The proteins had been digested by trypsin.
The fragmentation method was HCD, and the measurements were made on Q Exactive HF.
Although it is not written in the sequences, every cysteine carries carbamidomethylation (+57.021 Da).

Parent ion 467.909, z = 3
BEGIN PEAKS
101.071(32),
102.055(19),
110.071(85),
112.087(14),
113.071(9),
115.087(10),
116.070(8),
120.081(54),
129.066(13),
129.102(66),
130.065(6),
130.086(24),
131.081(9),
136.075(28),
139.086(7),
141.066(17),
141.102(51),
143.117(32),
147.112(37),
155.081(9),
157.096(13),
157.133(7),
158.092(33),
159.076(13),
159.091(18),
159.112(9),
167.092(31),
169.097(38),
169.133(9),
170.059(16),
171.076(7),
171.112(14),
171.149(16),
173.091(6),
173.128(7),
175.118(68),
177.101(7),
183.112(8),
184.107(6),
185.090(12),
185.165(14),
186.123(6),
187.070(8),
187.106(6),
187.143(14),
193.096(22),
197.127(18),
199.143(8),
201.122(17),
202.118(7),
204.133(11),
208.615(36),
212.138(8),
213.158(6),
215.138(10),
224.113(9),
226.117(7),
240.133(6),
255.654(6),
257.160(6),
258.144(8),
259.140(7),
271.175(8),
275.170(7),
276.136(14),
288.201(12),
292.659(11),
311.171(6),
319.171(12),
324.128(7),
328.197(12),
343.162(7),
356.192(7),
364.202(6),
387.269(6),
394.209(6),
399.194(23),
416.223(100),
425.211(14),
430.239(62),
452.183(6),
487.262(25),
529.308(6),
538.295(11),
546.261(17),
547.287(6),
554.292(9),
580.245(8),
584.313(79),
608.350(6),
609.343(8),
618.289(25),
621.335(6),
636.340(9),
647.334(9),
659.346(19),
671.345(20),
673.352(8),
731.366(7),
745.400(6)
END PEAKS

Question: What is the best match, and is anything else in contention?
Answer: M[Oxidation]KLNDLSPAPGSR
Assignment confidence: 0.99
Next best: nothing close

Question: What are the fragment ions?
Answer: 175.118 y1; 319.171 y3; 416.223 y4; 208.615 y4++; 487.262 y5; 584.313 y6; 292.659 y6++; 671.345 y7; 276.136 b2; 618.289 b5; 731.366 b6; 158.092 y1-NH3; 399.194 y4-NH3; 212.138 b2-CH4SO; 554.292 b5-CH4SO; 226.117 internal APG; 343.162 internal LND; 112.087 imm. R-NH3

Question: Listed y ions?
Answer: y1, y3, y4, y5, y6 and y7.

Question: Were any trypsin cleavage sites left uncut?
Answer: Count: 1. Location: after K2.

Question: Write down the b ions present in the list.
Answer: b2, b5 and b6.